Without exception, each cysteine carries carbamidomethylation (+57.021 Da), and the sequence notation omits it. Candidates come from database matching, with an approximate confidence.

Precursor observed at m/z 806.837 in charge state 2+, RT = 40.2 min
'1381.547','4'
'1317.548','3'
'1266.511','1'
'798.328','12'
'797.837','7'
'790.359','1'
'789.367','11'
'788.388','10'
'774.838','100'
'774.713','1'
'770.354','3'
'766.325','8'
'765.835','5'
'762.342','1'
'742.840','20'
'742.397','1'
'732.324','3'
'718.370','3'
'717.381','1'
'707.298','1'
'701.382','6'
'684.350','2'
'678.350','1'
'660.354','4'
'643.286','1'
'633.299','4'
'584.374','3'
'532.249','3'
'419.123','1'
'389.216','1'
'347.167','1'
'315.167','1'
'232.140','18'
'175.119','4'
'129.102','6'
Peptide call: KGEM[Oxidation]QNM[Oxidation]ETGQDGR
Confidence: 0.99
Elemental formula: C60H101N21O27S2
Intensity explained: 63%
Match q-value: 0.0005
Measured neutral mass: 1611.659 Da
Marked peaks:
precursor-CH4SO^2+	774.838
y2	232.140
precursor-NH3^2+	798.328
precursor-H2O^2+	797.837
y6	633.299
b12	1381.547
y1	175.119
b12-CH4SO	1317.548
y5	532.249
y7	762.342
y3	347.167
b3	315.167
b11	1266.511

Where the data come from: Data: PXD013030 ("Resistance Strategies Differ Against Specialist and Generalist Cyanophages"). Recorded for this sample: organism: Synechococcus; treatment: cyanophage infection. Protein digestion was performed with trypsin. MS2 spectra: HCD, acquired on Q Exactive.